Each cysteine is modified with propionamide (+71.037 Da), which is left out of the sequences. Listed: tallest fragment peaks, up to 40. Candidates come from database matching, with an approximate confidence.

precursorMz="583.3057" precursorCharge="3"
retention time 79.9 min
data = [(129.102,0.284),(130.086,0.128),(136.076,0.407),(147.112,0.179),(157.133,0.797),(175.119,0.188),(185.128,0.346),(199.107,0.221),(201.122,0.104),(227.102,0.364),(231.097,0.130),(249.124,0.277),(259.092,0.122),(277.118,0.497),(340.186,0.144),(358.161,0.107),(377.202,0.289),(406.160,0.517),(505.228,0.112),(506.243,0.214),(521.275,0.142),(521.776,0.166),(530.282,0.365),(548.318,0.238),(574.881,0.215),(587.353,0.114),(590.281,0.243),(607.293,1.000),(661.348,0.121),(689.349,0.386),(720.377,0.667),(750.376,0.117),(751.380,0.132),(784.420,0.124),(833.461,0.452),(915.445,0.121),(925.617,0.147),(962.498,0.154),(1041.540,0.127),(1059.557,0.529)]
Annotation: {"y1": 147.112, "y3": 377.202, "y4": 506.243, "y5": 607.293, "y6": 720.377, "y7": 833.461, "y8": 962.498, "y9": 1059.557, "y9^2": 530.282, "b2": 185.128, "b5": 590.281, "b6": 689.349, "b8": 915.445, "y1-18": 129.102, "y1-17": 130.086, "y9-18": 1041.540, "y9-18^2": 521.275, "a2": 157.133, "int. PE-28": 199.107, "int. PE": 227.102, "int. TE": 231.097, "int. FE-28": 249.124, "int. EE": 259.092, "int. FE": 277.118, "int. PEL": 340.186, "int. EEV": 358.161, "int. FEE": 406.160, "int. FEEV": 505.228, "y9-18^2 isotope": 521.776}
Possible identities:
* ALFEEVPELLTETEK	high
PTMs: none
Elemental formula: C79H126N16O28
Error: +1.4 ppm
Matched intensity: 83%
Bonds covered: 10 of 14
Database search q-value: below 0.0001
Species: Bos taurus
Observed mass: 1746.895 Da

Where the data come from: Sample from Bos taurus. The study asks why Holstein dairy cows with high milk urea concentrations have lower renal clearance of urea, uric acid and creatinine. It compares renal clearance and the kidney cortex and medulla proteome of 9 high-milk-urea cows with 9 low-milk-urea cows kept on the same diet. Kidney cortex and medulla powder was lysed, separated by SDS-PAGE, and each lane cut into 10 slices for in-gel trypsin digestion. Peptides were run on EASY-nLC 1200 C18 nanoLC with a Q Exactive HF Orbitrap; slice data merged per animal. Sample details: strain: German Holstein; material: kidney cortex and medulla; medium: total mixed ration, 15% crude protein. Proteins were subjected to digestion with trypsin. Run on Q Exactive HF.